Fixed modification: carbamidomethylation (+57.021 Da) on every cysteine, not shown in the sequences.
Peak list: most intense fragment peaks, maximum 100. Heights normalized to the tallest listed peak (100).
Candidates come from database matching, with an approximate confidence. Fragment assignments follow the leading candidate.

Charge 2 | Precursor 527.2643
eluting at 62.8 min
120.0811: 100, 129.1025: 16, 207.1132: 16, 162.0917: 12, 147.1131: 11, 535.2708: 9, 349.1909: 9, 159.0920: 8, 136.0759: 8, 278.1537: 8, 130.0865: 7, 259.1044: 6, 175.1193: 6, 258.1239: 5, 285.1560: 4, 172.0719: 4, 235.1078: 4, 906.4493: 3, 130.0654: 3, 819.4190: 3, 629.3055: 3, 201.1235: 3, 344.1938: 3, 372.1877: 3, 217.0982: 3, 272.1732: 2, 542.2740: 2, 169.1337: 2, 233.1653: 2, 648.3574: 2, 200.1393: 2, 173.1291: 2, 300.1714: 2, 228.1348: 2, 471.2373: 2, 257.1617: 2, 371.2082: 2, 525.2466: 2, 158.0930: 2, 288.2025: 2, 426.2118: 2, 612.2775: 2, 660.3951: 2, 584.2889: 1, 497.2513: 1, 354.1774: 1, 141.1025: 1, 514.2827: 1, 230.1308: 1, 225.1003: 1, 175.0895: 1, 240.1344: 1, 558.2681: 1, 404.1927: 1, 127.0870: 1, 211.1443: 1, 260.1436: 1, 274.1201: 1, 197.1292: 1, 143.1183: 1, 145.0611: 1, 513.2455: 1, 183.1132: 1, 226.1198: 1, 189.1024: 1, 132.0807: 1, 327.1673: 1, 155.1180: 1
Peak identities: 147.1131 [y1]; 278.1537 [y2]; 349.1909 [y3]; 535.2708 [y4]; 648.3574 [y5]; 819.4190 [y7]; 906.4493 [y8]; 235.1078 [b2]; 129.1025 [y1-H2O]; 130.0865 [y1-NH3]; 260.1436 [y2-H2O]; 217.0982 [b2-H2O]; 274.1201 [b3-H2O]; 207.1132 [a2]; 145.0611 [int. SG]; 172.0719 [int. GN]; 200.1393 [int. NI-CO]; 228.1348 [int. NI]; 230.1308 [int. WA-CO]; 258.1239 [int. WA]; 259.1044 [int. SGN]; 285.1560 [int. GNI]; 300.1714 [int. IW]; 371.2082 [int. IWA]; 372.1877 [int. SGNI]; 471.2373 [int. GNIW]; 120.0811 [imm. F]; 159.0920 [imm. W]
Possible sequences:
#1 FSGNIWAMK	near certain
Modifications: none
Calculated mass: 1052.5113 Da
Matched intensity: 73%
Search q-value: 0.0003
Source protein: Nicotinate phosphoribosyltransferase (TDE_0174, Q73RB7)
Neutral mass: 1052.514 Da
Stretches of unproven order: G3-N4

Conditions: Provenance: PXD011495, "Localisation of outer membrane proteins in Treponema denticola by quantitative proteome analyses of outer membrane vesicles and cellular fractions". Biological source: Treponema denticola ATCC 35405. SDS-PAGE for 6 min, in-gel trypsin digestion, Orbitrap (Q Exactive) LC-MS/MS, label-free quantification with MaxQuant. Experimental condition: strain: ATCC 35405. The protease used was trypsin. Spectra from Q Exactive, fragmentation method HCD.